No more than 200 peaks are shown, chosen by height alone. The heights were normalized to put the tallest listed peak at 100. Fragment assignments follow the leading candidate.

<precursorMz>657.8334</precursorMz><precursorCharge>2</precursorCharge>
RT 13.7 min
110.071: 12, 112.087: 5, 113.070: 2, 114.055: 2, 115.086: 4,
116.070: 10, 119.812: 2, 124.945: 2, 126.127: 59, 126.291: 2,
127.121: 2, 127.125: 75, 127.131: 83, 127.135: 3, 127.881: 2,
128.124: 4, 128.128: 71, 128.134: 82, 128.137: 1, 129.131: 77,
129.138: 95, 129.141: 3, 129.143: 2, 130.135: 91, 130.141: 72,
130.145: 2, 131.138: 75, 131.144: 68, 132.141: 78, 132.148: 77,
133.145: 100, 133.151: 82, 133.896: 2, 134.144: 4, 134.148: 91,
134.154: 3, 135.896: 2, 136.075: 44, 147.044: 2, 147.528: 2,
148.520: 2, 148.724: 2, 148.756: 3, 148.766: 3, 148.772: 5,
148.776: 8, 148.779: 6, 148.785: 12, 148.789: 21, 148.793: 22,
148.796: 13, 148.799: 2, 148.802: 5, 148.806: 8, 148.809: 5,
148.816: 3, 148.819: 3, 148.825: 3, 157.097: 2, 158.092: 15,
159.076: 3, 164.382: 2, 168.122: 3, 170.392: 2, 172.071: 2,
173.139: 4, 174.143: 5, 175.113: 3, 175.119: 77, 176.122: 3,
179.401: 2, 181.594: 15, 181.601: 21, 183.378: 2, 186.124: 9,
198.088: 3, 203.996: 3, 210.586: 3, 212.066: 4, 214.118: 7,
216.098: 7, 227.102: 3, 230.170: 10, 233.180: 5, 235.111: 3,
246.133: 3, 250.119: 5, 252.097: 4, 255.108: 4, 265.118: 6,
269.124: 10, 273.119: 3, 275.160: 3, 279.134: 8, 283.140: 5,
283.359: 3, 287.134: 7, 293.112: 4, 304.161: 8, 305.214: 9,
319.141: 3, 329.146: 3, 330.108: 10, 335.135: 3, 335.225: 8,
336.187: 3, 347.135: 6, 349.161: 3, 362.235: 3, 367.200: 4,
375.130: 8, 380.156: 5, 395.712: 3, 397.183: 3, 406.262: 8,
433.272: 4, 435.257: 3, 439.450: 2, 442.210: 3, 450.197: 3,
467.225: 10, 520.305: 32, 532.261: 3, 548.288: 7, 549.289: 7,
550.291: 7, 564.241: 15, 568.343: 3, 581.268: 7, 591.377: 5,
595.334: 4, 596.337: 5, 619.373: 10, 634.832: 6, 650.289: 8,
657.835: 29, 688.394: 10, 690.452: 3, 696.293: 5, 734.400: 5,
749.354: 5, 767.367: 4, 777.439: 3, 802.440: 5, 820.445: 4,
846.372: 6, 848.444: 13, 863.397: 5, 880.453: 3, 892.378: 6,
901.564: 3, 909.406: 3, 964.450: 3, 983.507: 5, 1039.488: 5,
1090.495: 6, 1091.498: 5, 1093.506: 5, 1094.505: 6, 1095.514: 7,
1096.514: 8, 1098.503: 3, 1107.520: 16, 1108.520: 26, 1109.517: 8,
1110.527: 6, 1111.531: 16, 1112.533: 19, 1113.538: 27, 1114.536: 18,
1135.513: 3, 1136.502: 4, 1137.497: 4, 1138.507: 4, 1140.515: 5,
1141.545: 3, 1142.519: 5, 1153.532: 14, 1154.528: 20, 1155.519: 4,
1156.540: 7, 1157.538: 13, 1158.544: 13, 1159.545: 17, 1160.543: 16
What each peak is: 112.087 [imm R-NH3], 126.127 [reporter ion], 127.121 [reporter ion], 127.125 [reporter ion], 127.131 [reporter ion], 127.135 [reporter ion], 128.124 [reporter ion], 128.128 [reporter ion], 128.134 [reporter ion], 128.137 [reporter ion], 129.131 [reporter ion], 129.138 [reporter ion], 129.141 [reporter ion], 129.143 [reporter ion], 130.135 [reporter ion], 130.141 [reporter ion], 130.145 [reporter ion], 131.138 [reporter ion], 131.144 [reporter ion], 132.141 [reporter ion], 132.148 [reporter ion], 133.145 [reporter ion], 133.151 [reporter ion], 134.144 [reporter ion], 134.148 [reporter ion], 134.154 [reporter ion], 136.075 [imm Y], 158.092 [y1-NH3], 175.119 [y1], 176.122 [y1 13C], 287.134 [y2-NH3], 304.161 [y2], 305.214 [intact tag], 329.146 [internal-NVS[+27.9949]], 406.262 [b1], 450.197 [y3-NH3], 467.225 [y3], 520.305 [b2], 564.241 [y4-NH3], 581.268 [y4], 591.377 [a3], 619.373 [b3], 657.835 [p++], 696.293 [y5], 734.400 [b4], 820.445 [a5], 848.444 [b5], 892.378 [y7-NH3], 909.406 [y7]
Sequence: [+304.2071]-TNVS[+27.9949]NYER (highly likely)
Molecular formula: C49[13C]7H88N14[15N]2O20; Theoretical neutral mass: 1313.6536 Da; Explained intensity: 66%; Bonds covered: 7 of 7; Protein match: Retinol dehydrogenase 7 (Rdh7, O88451); Observed mass: 1313.652 Da

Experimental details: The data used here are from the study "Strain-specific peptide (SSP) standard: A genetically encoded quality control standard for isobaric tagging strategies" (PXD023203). The sample was sourced from Mus musculus. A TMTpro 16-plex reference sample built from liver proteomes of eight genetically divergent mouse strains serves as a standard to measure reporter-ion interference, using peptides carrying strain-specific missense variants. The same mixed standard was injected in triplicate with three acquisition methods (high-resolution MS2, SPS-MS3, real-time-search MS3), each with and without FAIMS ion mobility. Recorded for this sample: material: liver; mixed channels: liver from 8 mouse strains (129S1/SvImJ, A/J, C57BL/6J, CAST/EiJ, NOD/ShiLtJ, NZO/HlLtJ, PWK/PhJ, WSB/EiJ). Enzyme used for proteolysis: trypsin. Acquired on Orbitrap Eclipse with HCD.